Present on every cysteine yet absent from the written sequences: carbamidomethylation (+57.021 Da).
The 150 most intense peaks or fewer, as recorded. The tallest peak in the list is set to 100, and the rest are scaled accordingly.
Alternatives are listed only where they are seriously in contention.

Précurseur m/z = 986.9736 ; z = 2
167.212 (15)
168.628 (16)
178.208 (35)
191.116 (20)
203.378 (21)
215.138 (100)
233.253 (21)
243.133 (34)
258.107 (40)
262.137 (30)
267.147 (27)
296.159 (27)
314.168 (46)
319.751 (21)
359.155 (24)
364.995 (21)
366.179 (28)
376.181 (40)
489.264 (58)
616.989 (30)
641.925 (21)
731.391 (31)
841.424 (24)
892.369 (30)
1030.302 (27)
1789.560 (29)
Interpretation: EIAFFYDDLQEILNDK
ID confidence: 0.90
Mods: none; Formula: C91H133N19O30; Mass error: -7.1 ppm; Matched intensity: 56%; Protein: TIGR02453 family protein (Fjoh_0215, A5FNG1); Order not fixed by the main ion series: E1-I2, F4-Q10, E11-I12, D15-K16
Ions assigned:
ion	m/z
y2	262.137
y3	376.181
y4	489.264
y6	731.391
b2	243.133
b3	314.168
y3-NH3	359.155
b3-H2O	296.159
a2	215.138
internal QE	258.107
internal AFF	366.179

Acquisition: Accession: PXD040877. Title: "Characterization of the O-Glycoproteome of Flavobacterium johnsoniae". Sample organism: Flavobacterium johnsoniae UW101. Conditions of this sample: strain: UW101; material: soluble fraction; extract: SDS-PAGE gel bands, trypsin digest. enzyme=trypsin. Mass spectrometer used: Orbitrap Fusion Lumos.